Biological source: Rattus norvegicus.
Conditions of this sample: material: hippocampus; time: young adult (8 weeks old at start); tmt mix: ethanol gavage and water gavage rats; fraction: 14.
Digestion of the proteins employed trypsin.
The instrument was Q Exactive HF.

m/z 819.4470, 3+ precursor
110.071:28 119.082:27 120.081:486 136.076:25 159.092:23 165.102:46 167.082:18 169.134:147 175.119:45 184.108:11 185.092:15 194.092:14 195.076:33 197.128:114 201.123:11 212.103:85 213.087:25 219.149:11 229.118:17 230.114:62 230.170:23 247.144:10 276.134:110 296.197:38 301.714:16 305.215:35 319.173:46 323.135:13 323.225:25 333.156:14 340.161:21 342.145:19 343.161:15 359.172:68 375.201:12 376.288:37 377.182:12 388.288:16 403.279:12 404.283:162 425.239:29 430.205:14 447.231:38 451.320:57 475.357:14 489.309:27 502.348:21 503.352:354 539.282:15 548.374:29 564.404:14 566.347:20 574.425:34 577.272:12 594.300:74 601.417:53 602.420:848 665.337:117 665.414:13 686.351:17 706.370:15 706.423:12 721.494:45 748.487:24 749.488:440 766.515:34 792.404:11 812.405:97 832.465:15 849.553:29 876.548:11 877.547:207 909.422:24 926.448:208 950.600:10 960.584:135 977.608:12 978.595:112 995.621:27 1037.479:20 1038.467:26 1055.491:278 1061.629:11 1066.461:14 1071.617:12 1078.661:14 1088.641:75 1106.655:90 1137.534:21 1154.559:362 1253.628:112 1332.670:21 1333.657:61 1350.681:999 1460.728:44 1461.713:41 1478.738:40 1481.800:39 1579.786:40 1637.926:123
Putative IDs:
1) [TMTpro]-VVVFQTQPVVENFAFQGSR (prob. 99%)
PTMs: a TMTpro tag on the N-terminus; Molecular formula: C107[13C]7H175N27[15N]2O31; Precursor mass error: +0.3 ppm; Explained intensity: 87%; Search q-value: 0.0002; Measured neutral mass: 2455.319 Da; Order not fixed by the main ion series: G17-S18
Annotated peaks:
175.119	y1
319.173	y3
447.231	y4
594.300	y5
665.337	y6
812.405	y7
926.448	y8
1055.491	y9
1154.559	y10
1253.628	y11
1350.681	y12
1478.738	y13
1579.786	y14
404.283	b1
503.352	b2
602.420	b3
749.488	b4
877.547	b5
978.595	b6
1106.655	b7
430.205	y4-NH3
577.272	y5-NH3
909.422	y8-NH3
1037.479	y9-H2O
1038.467	y9-NH3
1137.534	y10-NH3
1332.670	y12-H2O
1333.657	y12-NH3
1460.728	y13-H2O
1461.713	y13-NH3
960.584	b6-H2O
1088.641	b7-H2O
376.288	a1
475.357	a2
574.425	a3
721.494	a4
849.553	a5
950.600	a6
1078.661	a7
169.134	internal-PV-CO
197.128	internal-PV
201.123	internal-VE-CO
212.103	internal-QT-H2O
219.149	internal-VF-CO
229.118	internal-VE
230.114	internal-QT
247.144	internal-VF
276.134	internal-FQ
296.197	internal-PVV
333.156	internal-NFA
343.161	internal-VEN
359.172	internal-FQT-H2O
375.201	internal-VFQ
377.182	internal-FQT
425.239	internal-PVVE
539.282	internal-PVVEN
686.351	internal-PVVENF
120.081	F immonium
305.215	whole tag